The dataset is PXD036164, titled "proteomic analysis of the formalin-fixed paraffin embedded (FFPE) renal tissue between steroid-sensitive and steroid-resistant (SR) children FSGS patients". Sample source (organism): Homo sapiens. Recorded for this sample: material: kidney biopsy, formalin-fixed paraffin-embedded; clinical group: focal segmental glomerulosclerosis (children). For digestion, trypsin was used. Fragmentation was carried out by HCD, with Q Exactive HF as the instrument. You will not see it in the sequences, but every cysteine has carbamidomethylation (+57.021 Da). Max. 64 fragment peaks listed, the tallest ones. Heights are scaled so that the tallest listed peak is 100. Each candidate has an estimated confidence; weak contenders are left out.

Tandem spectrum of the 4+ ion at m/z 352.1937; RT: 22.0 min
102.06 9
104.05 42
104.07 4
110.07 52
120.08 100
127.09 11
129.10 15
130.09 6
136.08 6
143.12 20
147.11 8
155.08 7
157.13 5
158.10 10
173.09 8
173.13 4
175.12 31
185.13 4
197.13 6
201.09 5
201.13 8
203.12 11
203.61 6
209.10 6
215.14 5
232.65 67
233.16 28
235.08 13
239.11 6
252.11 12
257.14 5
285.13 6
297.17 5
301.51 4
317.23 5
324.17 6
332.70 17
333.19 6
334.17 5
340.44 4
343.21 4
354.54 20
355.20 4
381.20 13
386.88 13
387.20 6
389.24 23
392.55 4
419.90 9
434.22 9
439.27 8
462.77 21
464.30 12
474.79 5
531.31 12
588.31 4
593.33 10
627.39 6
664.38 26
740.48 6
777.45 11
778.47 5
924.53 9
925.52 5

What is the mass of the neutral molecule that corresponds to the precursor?
Neutral mass: 1404.746 Da; formula: (m/z − 1.00728) × 4.

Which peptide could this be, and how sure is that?
MVNHFIAEFK[Methyl]R
Chance of being right: 90%

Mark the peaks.
120.08: imm. F; 232.65: y3++; 110.07: imm. H; 104.05: imm. M; 175.12: y1; 664.38: y5; 389.24: y6++; 462.77: y7++; 354.54: y8+++; 332.70: y5++; 464.30: y3; 531.31: y8++; 252.11: internal NH; 203.12: a2; 777.45: y6; 924.53: y7; 102.06: imm. E; 173.09: internal AE-CO; 285.13: internal HF; 157.13: internal IA-CO; 257.14: internal HF-CO; 317.23: y2; 297.17: y4++; 201.09: internal AE; 185.13: internal IA; 588.31: y9++; 392.55: y9+++

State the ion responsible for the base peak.
m/z 120.08 is due to imm. F, that is, the immonium ion of phenylalanine.

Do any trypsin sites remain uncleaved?
None.

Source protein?
Heat shock cognate 71 kDa protein (HSPA8, P11142), residues 237 to 247.